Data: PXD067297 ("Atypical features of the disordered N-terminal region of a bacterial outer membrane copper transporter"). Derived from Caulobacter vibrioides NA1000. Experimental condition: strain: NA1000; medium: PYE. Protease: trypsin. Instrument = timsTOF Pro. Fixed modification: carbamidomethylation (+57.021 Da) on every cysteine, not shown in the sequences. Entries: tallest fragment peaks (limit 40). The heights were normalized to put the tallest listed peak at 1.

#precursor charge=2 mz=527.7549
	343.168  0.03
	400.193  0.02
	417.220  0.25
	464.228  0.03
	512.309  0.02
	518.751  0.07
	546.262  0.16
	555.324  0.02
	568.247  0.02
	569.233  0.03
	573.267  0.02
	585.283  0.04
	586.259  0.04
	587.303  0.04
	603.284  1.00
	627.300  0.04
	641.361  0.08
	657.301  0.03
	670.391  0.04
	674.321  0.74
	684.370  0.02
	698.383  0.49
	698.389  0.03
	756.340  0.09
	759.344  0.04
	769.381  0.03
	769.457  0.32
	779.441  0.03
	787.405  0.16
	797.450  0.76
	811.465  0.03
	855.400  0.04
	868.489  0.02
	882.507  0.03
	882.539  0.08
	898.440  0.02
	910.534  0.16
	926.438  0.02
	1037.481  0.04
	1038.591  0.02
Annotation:
* 464.228 = y3
* 518.751 = prec-H2O++
* 573.267 = b5-H2O
* 627.300 = y4
* 756.340 = y5
* 759.344 = b6-H2O
* 855.400 = y6
* 926.438 = y7
Peptide call: QAVEYWMK
P(correct): 90%
Molecular formula: C49H71N11O13S | Calculated mass: 1053.4954 Da | Error: -0.1 ppm | Share of listed intensity explained: 7% | Precursor neutral mass: 1053.495 Da
Likely co-fragmented peptide: LRELEGVLAGEGQGR (3+), giving y4 417.220, y5 546.262, y6 603.284, b5 641.361, y7 674.321, b6 698.383, y8 787.405, b7 797.450, b8 910.534, b10 1038.591